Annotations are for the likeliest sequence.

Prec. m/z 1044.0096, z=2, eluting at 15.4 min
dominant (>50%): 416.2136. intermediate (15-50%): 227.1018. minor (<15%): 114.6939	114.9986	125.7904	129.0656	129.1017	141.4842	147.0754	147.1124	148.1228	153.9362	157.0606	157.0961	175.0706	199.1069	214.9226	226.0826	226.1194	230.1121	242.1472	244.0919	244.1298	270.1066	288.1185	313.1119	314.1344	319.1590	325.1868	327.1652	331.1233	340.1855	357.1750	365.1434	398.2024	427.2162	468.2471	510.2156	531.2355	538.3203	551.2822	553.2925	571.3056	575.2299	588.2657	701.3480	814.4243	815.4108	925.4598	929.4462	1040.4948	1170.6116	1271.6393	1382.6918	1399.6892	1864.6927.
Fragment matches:
ion	m/z
y1 +K	147.1124
y3 +GD	319.1590
y4 +P	416.2136
y5 +D	531.2355
y6 +G	588.2657
y7 +L	701.3480
y8 +I	814.4243
y9 +D	929.4462
y11 +LQ	1170.6116
y12 +T	1271.6393
y13 +Q	1399.6892
b2 +SS	175.0706
b6	575.2299
y1-H2O	129.1017
y2-H2O	244.1298
y4-H2O	398.2024
y10-NH3	1040.4948
y13-NH3	1382.6918
b2-H2O	157.0606
b3-H2O	244.0919
b4-H2O	331.1233
a2	147.0754
int(PE-CO)	199.1069
int(PE)	227.1018
int(QT)	230.1121
int(LQ)	242.1472
int(GDP)	270.1066
int(SPE)	314.1344
int(PEL)	340.1855
int(LQD)	357.1750
int(SPEL)	427.2162
Assignment: SSSSPELQTLQDILGDPGDK (very high)
Mods: none; Molecular formula: C87H143N23O36; Calculated monoisotopic mass: 2086.0066 Da; Intensity explained: 78%; Backbone bonds with an ion: 13 of 19; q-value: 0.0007; Stretches of unproven order: S3-E6, L10-Q11, G18-D19

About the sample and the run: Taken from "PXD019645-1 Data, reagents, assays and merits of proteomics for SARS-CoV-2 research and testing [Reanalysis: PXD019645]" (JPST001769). Proteins were subjected to digestion with trypsin. What were the spectra measured on? Orbitrap Fusion Lumos.